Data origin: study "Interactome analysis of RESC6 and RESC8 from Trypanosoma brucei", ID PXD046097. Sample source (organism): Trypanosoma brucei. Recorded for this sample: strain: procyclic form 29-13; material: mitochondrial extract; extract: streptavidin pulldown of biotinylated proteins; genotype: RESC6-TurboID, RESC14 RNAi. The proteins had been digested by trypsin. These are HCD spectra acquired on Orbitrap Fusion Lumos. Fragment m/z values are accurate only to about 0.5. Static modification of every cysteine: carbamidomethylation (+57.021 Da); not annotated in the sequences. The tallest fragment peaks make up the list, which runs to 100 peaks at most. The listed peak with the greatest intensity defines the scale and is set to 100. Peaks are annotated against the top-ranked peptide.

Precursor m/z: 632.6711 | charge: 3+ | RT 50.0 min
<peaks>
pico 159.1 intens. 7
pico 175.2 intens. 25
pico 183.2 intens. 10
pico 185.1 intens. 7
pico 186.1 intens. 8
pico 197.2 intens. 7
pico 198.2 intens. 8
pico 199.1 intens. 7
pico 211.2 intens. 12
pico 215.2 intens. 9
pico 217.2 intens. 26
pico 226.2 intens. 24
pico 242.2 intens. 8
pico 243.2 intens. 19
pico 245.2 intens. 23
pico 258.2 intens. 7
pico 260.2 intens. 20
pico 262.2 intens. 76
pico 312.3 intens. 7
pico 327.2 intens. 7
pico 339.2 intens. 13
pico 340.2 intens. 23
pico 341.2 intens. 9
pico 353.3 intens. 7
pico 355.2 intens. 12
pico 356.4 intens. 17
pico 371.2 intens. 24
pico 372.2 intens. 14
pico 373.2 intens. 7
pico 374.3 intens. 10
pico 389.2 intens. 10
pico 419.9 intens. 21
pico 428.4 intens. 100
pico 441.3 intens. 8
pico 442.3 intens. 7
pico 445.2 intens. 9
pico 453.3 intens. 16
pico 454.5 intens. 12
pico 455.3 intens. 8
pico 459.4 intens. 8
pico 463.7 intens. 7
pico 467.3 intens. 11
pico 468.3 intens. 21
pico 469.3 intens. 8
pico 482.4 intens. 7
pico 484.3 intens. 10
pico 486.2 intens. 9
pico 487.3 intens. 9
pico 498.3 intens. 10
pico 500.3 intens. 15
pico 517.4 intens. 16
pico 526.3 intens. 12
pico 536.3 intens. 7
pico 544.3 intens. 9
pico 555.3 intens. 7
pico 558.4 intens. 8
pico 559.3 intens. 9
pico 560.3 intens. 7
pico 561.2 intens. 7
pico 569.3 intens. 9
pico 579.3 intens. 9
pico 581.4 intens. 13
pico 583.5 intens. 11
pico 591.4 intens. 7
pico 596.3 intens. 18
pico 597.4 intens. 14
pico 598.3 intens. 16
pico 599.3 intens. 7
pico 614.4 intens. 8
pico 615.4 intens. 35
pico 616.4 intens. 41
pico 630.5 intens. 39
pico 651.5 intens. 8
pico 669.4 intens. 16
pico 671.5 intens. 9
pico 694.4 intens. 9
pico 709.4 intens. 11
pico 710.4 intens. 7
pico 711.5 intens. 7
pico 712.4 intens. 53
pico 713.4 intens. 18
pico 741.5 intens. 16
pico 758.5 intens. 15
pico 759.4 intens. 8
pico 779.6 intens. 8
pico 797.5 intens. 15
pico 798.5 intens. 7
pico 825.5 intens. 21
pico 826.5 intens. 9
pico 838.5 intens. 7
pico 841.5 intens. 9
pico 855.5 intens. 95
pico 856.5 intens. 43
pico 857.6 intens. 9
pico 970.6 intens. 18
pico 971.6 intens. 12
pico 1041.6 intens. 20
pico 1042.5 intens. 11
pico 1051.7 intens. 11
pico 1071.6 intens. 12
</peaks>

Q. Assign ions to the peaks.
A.
428.4 y7 2+
855.5 y7
712.4 b6
856.5 y7 13C
630.5 y5
217.2 a2
245.2 b2
825.5 b7
260.2 y2
1041.6 b9
713.4 b6 13C
970.6 y8
741.5 y6-NH3
453.3 b4-NH3
517.4 y4
500.3 y4-NH3
797.5 a7
758.5 y6
355.2 b3-H2O
1071.6 y9
971.6 y8 13C
583.5 b5
1042.5 b9 13C
389.2 y3
694.4 b6-H2O
759.4 y6 13C
242.2 y2-H2O
536.3 y9 2+
463.7 b8 2+
838.5 y7-NH3

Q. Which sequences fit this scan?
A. DEKPLELTDPQLQELK, 0.99

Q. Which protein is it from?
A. Chaperone protein DNAJ, putative (Tb09.211.0330, Q38EC6), residues 310 to 325.